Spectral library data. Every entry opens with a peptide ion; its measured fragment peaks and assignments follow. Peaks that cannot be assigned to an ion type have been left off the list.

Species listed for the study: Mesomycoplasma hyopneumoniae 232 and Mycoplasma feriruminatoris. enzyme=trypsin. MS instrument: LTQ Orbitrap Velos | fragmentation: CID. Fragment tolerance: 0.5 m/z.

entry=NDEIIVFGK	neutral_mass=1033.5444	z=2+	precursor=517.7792
          ProductMz  relative abundance               label
-----------------------------------------------------------
             202.12                 4.6                  a2
             204.15                 7.0                  y2
             212.06                12.5              b2-H2O
             230.04                22.6                  b2
             351.21                32.0                  y3
             359.13                34.9                  b3
             444.24                 5.5                  a4
             450.33                49.9                  y4
             454.29                 5.5              b4-H2O
             455.26                10.7              b4-NH3
             472.25                41.5                  b4
             563.36               100.0                  y5
             564.40                 6.6          y5 isotope
             568.30                 6.2              b5-NH3
             585.31                26.1                  b5
             666.41                 3.9              b6-H2O
             667.39                 7.6              b6-NH3
             676.47                67.5                  y6
             677.49                 5.9          y6 isotope
             684.37                 9.8                  b6
             787.54                 7.8              y7-H2O
             805.54                51.7                  y7
             806.52                 5.6          y7 isotope
             831.53                 7.7                  b7
             920.60                 6.1                  y8
Probability: 99%

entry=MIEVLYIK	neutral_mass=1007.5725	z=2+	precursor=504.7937
          ProductMz  relative abundance               label
-----------------------------------------------------------
             217.08                33.1                  a2
             245.07                15.1                  b2
             260.21                 2.2                  y2
             374.19                11.5                  b3
             423.23                 6.7                  y3
             424.24                 1.4          y3 isotope
             439.25                 3.4                y7++
             473.24                 4.3                  b4
             536.32                 7.4                  y4
             537.39                 1.7          y4 isotope
             586.34                 3.1                  b5
             635.39                18.8                  y5
             636.41                 4.3          y5 isotope
             746.45                 2.6              y6-H2O
             747.45                 8.0              y6-NH3
             748.45                 2.5      y6-NH3 isotope
             749.42                 2.1                  b6
             764.45               100.0                  y6
             765.44                24.8          y6 isotope
             862.41                 2.4                  b7
             863.55                 1.0          b7 isotope
             877.55                11.9                  y7
             878.52                 4.1          y7 isotope
Probability: 99%

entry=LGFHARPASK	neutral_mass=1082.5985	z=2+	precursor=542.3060
          ProductMz  relative abundance               label
-----------------------------------------------------------
             383.87               100.0                y7++
             402.27                31.1                  y4
             427.33                24.0                  a4
             455.33                27.1                  b4
             457.45                59.1                y8++
             558.38                25.6                  y5
             629.41                93.0                  y6
             630.42                25.0          y6 isotope
             682.46                36.4                  b6
             683.55                14.5          b6 isotope
             766.48                32.9                  y7
             767.55                13.1          y7 isotope
             850.46                10.8                  b8
Probability: 99%